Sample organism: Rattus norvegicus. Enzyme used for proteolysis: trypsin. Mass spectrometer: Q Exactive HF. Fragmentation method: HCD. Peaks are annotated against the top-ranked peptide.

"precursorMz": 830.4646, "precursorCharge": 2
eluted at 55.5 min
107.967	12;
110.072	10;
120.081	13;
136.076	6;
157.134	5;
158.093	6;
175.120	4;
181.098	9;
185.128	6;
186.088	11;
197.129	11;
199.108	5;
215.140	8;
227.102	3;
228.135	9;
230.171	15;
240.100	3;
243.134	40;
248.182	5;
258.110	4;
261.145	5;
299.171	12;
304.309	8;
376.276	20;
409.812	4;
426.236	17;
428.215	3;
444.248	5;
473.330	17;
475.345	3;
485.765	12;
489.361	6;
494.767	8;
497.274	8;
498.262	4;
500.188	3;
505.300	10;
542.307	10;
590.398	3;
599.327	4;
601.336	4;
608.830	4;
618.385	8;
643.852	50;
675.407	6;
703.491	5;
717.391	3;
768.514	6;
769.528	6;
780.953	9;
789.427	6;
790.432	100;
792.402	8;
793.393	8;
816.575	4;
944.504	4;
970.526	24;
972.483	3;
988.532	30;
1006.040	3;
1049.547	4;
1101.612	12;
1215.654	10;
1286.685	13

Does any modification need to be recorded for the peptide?
The answer is yes: a TMT 6/10/11-plex tag on the N-terminus.

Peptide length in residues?
Residue count: 13.

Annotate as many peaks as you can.
y2 +EI 261.145 | b2 +(tmt)-FQ 505.300 | b3 +L 618.385 | b4 +G 675.407 | b5 +D 790.432 | b7 +PT 988.532 | b8 +L 1101.612 | b9 +N 1215.654 | b10 +A 1286.685 | y2-H2O 243.134 | b7-H2O 970.526 | a3 590.398 | internal-AL-CO 157.134 | internal-NA-CO 158.093 | internal-PT-H2O 181.098 | internal-AL 185.128 | internal-NA 186.088 | internal-TL-H2O 197.129 | internal-PT 199.108 | internal-TL 215.140 | internal-LN 228.135 | internal-QLG 299.171 | internal-PTLN 426.236 | internal-NALE 428.215 | internal-PTLNA 497.274 | F immonium 120.081 | tag ion 230.171

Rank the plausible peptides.
(tmt)-FQLGDPTLNALEI (confidence 99%)

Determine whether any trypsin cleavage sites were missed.
Missed cleavages: none.

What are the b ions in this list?
b2, b3, b4, b5, b7, b8, b9 and b10.

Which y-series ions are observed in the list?
y2.